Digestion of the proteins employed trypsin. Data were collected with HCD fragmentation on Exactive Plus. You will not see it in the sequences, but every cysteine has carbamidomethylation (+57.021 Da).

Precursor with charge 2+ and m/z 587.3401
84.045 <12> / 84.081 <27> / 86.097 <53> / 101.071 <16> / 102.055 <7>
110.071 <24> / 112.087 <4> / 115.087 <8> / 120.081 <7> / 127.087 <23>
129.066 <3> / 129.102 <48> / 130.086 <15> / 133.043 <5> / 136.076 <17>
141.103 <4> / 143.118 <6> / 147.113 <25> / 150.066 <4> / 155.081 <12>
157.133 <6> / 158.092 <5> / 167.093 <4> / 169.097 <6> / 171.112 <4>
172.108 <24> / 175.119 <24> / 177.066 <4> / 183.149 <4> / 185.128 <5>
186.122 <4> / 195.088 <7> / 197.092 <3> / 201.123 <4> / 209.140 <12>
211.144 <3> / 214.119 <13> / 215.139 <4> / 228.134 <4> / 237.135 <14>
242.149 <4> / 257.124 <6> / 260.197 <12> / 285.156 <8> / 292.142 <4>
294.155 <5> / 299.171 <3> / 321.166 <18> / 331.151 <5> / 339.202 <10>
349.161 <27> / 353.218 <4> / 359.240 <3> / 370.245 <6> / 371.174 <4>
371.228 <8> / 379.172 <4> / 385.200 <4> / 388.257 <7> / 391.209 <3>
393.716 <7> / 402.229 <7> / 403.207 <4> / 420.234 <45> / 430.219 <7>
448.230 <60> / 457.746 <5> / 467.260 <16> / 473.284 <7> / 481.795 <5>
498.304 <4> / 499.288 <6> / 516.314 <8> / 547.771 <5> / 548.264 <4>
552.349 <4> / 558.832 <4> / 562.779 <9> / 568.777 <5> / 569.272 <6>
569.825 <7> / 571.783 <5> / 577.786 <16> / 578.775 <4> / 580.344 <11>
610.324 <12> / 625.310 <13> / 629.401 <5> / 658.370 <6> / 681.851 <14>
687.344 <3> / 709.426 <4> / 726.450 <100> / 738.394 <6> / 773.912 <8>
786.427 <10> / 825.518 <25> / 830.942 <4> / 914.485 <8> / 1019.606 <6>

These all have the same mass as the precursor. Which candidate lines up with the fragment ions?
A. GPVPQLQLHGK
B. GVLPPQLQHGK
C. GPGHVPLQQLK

Choice C (GPGHVPLQQLK).

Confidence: 0.99
Interpreted peaks: y1 = 147.113; y2 = 260.197; y3 = 388.257; y4 = 516.314; y5 = 629.401; y6 = 726.450; y7 = 825.518; y8++ = 481.795; y9 = 1019.606; y10++ = 558.832; b2 = 155.081; b4 = 349.161; b5 = 448.230; b7 = 658.370; b8 = 786.427; b8++ = 393.716; b9 = 914.485; b9++ = 457.746; y1-H2O = 129.102; y1-NH3 = 130.086; y3-H2O = 370.245; y3-NH3 = 371.228; y4-H2O = 498.304; y4-NH3 = 499.288; y6-NH3 = 709.426; y8-NH3++ = 473.284; b4-H2O = 331.151; b5-H2O = 430.219; b8-NH3++ = 385.200; a2 = 127.087; a4 = 321.166; a5 = 420.234; int(GH-CO) = 167.093; int(PL-CO) = 183.149; int(GH) = 195.088; int(HV-CO) = 209.140; int(PL) = 211.144; int(HV) = 237.135; int(LQ) = 242.149; int(QQ) = 257.124; int(PGH) = 292.142; int(GHV) = 294.155; int(PLQ) = 339.202; int(PGHV) = 391.209; int(PLQQ) = 467.260; int(PLQQL) = 580.344; immonium Q-NH3 = 84.045; immonium K-NH3 = 84.081; immonium L/I = 86.097; immonium Q = 101.071; immonium H = 110.071